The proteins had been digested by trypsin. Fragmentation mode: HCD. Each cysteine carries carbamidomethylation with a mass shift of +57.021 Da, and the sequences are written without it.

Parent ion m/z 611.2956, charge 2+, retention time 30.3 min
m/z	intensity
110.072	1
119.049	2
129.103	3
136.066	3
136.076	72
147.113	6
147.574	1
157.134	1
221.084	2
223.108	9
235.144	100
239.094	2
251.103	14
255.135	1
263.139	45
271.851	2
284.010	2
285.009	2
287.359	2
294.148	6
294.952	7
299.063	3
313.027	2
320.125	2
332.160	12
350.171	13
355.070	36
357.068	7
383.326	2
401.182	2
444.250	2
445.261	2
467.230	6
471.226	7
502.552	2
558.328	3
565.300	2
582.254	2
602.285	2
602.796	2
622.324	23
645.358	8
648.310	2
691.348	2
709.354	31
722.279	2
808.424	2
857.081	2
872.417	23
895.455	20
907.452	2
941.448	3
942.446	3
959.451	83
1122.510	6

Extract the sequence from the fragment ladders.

Neutral precursor mass: 1220.577 Da, from m/z 611.2956 at charge 2+.

We read the y series from the C-terminus, starting from water plus a proton (19.018):
y1 147.113: +128.095 = K
y2 294.148: +147.035 = M(+15.99)
y(n) 565.300: +271.152 = an unread stretch
y(n) 622.324: +57.024 = G
y(n) 709.354: +87.030 = S
y(n) 872.417: +163.063 = Y
y(n) 959.451: +87.034 = S
y(n) 1122.510: +163.059 = Y
Spacing between the final y ion and MH+: 99.07 = V

The b series is read from the N-terminus and starts from a proton (1.007):
b2 263.139: +262.132 = a gap that may be V + Y (this step gives no order)
b3 350.171: +87.032 = S

From these steps alone: VYSYSG[gap 271.152]M[+15.9949]K.

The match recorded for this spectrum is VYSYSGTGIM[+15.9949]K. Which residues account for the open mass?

Gap 271.152 -> TGI (271.153)
Whole peptide: calculated 1220.575 Da, measured 1220.577.

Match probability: 0.99
Peaks accounted for: {"129.103": "y1-H2O", "136.076": "imm Y", "147.113": "y1", "223.108": "internal YS-CO", "235.144": "a2", "251.103": "internal YS", "263.139": "b2", "294.148": "y2", "332.160": "b3-H2O", "350.171": "b3", "471.226": "y9-H2O 2+", "558.328": "y6-CH4SO", "565.300": "y5", "582.254": "b5-H2O", "602.285": "prec-H2O 2+", "622.324": "y6", "645.358": "y7-CH4SO", "691.348": "y7-H2O", "709.354": "y7", "808.424": "y8-CH4SO", "872.417": "y8", "895.455": "y9-CH4SO", "941.448": "y9-H2O", "942.446": "y9-H2O isotope", "959.451": "y9", "1122.510": "y10"}